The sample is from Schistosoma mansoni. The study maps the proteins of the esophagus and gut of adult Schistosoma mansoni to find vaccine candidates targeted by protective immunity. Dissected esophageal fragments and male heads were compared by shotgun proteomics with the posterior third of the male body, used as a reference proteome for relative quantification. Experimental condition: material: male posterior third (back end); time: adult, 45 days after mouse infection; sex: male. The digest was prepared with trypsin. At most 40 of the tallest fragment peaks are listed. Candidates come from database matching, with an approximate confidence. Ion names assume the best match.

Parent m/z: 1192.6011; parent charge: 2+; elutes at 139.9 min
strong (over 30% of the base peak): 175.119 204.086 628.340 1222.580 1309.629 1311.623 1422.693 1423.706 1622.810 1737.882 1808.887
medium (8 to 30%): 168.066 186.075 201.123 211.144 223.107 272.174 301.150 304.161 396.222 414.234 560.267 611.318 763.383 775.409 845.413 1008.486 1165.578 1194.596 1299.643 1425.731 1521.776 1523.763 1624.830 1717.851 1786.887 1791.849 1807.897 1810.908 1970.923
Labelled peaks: [(175.119, "y1+"), (201.123, "internal TV"), (301.150, "b2+"), (396.222, "b3-H2O+"), (414.234, "b3+"), (560.267, "b4-NH3+"), (611.318, "y6-NH3+"), (628.340, "y6+"), (775.409, "y7+"), (845.413, "b7-H2O+"), (1165.578, "y11+"), (1222.580, "y12+"), (1309.629, "y13+"), (1422.693, "y14+"), (1521.776, "y15+"), (1622.810, "y16+"), (1807.897, "y18+")]
ID: [Carbamidomethyl]-KDLYANTVLSGGTTMFPGIADR
Probability correct: 70%
Next best: something else [30%]